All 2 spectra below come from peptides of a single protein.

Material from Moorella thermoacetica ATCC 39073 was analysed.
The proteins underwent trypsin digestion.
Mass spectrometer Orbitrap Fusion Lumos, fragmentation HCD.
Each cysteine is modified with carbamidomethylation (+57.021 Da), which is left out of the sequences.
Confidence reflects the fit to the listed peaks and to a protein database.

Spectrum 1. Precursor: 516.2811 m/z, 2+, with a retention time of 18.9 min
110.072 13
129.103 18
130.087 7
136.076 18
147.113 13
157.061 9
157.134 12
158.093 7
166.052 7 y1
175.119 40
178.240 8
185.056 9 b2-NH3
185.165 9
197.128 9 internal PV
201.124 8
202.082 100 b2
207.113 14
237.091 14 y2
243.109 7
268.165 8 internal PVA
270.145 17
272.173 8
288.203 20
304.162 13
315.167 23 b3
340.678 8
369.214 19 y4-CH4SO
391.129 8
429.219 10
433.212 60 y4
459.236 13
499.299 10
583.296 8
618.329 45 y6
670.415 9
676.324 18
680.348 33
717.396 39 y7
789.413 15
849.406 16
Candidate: SNIVGKPVAM[+15.9949] (99%)

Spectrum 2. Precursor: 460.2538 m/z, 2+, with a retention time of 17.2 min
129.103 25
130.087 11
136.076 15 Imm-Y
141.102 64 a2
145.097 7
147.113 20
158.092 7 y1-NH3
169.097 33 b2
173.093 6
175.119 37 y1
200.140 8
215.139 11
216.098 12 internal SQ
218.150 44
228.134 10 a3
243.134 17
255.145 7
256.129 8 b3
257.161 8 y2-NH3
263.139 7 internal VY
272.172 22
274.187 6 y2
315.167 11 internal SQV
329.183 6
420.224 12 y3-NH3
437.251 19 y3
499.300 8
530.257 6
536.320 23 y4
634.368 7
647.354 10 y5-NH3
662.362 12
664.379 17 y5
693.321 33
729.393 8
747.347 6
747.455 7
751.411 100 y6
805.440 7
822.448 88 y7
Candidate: PASQVYVR (99%)

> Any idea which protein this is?
Bifunctional protein FolD (folD, Q2RIB4).

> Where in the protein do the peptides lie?
PASQVYVR (44-51), SNIVGKPVAM (167-176).

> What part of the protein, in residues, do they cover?
The coverage comes to 18 of 280 residues, or 6%.